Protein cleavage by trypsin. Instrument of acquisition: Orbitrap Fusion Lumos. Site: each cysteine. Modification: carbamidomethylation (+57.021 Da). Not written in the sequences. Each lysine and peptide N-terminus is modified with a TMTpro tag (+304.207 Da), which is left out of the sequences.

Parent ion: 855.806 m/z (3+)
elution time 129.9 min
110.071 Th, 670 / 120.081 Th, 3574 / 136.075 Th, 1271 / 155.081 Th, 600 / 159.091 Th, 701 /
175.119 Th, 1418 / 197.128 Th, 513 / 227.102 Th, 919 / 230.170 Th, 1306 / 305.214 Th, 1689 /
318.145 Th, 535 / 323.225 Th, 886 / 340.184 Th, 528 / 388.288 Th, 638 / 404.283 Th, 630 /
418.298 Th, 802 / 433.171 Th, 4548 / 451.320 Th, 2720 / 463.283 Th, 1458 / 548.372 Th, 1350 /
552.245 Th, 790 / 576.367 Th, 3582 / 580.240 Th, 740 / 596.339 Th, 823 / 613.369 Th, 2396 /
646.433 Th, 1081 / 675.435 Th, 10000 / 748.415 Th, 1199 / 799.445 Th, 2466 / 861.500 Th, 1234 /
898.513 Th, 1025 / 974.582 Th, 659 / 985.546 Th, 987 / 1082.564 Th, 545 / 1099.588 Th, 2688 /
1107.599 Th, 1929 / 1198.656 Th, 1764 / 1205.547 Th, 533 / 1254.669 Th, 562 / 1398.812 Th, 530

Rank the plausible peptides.
GTIVPGYDFLVNSVWPEIVR (confidence 99%)

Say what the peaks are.
675.44 -> b4 | 433.17 -> int(PGYD) | 576.37 -> b3 | 120.08 -> immonium F | 1099.59 -> y9 | 799.45 -> y6 | 613.37 -> y5 | 1107.60 -> b8 | 1198.66 -> y10 | 305.21 -> whole tag | 463.28 -> b2 | 175.12 -> y1 | 548.37 -> a3 | 136.08 -> immonium Y | 898.51 -> y7 | 985.55 -> y8 | 227.10 -> int(PE) | 596.34 -> y5-NH3 | 580.24 -> int(PGYDF) | 159.09 -> immonium W | 155.08 -> int(PG) | 1254.67 -> b9 | 1082.56 -> y9-NH3 | 318.15 -> int(PGY) | 340.18 -> int(PEI) | 197.13 -> int(VP)

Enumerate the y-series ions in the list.
y1, y5, y6, y7, y8, y9 and y10.

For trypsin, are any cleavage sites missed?
No.